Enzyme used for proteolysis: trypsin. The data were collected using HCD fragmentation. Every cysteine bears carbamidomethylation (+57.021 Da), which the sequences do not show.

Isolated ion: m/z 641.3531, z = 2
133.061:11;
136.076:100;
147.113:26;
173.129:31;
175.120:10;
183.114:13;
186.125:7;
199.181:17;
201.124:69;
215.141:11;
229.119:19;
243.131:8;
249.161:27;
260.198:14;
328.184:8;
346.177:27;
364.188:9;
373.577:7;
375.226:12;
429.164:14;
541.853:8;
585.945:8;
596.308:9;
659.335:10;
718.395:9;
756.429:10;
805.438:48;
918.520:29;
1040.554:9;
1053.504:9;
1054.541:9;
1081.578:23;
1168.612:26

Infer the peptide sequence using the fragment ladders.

Given a precursor m/z of 641.3531 and a charge of 2+, the neutral mass equals 1280.692 Da.

The y series goes from the C-terminus, and its starting value is water plus a proton (19.018):
y1 147.113: +128.095 = K
y2 260.198: +113.085 = L/I
y3 375.226: +115.028 = D
y? 718.395: +343.169 = an unassigned stretch
y? 805.438: +87.043 = S
y? 918.520: +113.082 = L/I
y? 1081.578: +163.058 = Y
y? 1168.612: +87.034 = S
Last y ion to whole peptide (MH+): 113.09 = L/I

b series, N-terminal end first, starting from the mass of a proton (1.007):
b2 201.124: +200.117 = a gap, perhaps L/I + S, or T + V
b3 364.188: +163.064 = Y

Together the steps give LSYLS<343.169>DLK, with each open stretch written as its mass. Mass does not tell L from I, so L stands for either.

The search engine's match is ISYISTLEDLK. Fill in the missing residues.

TLE accounts for the 343.169 gap (calc. 343.174).
Total: 1280.686 Da calculated, 1280.692 Da from the precursor.

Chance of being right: 99%
Annotated peaks: 136.08 = immonium Y, 147.11 = y(1), 173.13 = a(2), 183.11 = b(2)-H2O, 201.12 = b(2), 215.14 = internal TL, 229.12 = internal DL, 260.20 = y(2), 346.18 = b(3)-H2O, 364.19 = b(3), 375.23 = y(3), 718.40 = y(6), 805.44 = y(7), 918.52 = y(8), 1081.58 = y(9), 1168.61 = y(10)